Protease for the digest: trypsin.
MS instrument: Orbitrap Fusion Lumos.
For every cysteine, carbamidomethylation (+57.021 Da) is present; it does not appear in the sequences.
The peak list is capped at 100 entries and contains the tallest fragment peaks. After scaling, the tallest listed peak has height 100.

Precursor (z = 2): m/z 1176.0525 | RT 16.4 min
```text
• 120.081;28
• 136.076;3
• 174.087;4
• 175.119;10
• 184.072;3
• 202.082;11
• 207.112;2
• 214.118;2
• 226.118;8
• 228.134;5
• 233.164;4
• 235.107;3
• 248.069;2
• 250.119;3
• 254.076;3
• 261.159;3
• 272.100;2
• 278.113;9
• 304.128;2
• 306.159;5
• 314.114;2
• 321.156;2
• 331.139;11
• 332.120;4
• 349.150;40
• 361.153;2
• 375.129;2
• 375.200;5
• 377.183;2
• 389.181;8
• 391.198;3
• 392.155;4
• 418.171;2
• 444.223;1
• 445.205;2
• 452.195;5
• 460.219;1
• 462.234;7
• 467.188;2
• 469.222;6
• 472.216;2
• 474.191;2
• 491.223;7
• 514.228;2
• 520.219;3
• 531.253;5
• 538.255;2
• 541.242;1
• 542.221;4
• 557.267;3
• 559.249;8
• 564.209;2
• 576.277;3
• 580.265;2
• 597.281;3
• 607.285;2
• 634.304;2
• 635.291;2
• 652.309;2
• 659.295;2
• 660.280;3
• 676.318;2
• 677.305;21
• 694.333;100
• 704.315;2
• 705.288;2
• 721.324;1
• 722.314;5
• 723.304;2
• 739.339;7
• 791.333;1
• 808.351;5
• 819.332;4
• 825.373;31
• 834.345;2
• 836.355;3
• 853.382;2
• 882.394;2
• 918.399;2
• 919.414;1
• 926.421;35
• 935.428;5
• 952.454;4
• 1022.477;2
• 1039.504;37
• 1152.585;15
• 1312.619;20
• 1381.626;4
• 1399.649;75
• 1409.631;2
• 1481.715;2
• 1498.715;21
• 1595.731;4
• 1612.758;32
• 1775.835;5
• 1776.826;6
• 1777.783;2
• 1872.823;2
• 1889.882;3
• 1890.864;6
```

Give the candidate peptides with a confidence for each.
NSFLNYNVSCILTMPQYMR, 0.99

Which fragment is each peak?
175.12 = y1 +R, 306.16 = y2 +M, 469.22 = y3 +Y, 597.28 = y4 +Q, 694.33 = y5 +P, 825.37 = y6 +M, 926.42 = y7 +T, 1152.59 = y9 +IL, 1399.65 = y11 +SC, 1498.72 = y12 +V, 1612.76 = y13 +N, 1775.84 = y14 +Y, 1889.88 = y15 +N, 202.08 = b2 +NS, 349.15 = b3 +F, 462.23 = b4 +L, 576.28 = b5 +N, 739.34 = b6 +Y, 853.38 = b7 +N, 952.45 = b8 +V, 452.20 = y3-NH3, 677.31 = y5-NH3, 808.35 = y6-NH3, 1595.73 = y13-NH3, 184.07 = b2-H2O, 331.14 = b3-H2O, 332.12 = b3-NH3, 444.22 = b4-H2O, 445.21 = b4-NH3, 559.25 = b5-NH3, 721.32 = b6-H2O, 722.31 = b6-NH3, 836.36 = b7-NH3, 935.43 = b8-NH3, 174.09 = a2, 321.16 = a3, 207.11 = internal SF-CO, 214.12 = internal NV, 226.12 = internal PQ, 228.13 = internal LN, 233.16 = internal FL-CO, 235.11 = internal SF, 248.07 = internal SC, 250.12 = internal NY-CO, 261.16 = internal FL, 278.11 = internal NY, 361.15 = internal SCI, 375.20 = internal FLN, 377.18 = internal YNV, 389.18 = internal PQY, 391.20 = internal LNY, 392.16 = internal NYN, 460.22 = internal VSCI, 491.22 = internal NYNV, 520.22 = internal MPQY, 120.08 = immonium F, 136.08 = immonium Y, 1776.83 = y14 isotope

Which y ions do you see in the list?
y1, y2, y3, y4, y5, y6, y7, y9, y11, y12, y13, y14 and y15.

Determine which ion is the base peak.
At m/z 694.333 the ion is y5, which denotes the last 5 residues (PQYMR), charge 1+.

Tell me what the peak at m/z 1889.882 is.
The peak at m/z 1889.882 comes from y15, that is, the last 15 residues (NYNVSCILTMPQYMR), charge 1+.

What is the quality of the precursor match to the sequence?
Using the theoretical m/z of 1176.0527, one obtains an error of -0.2 ppm.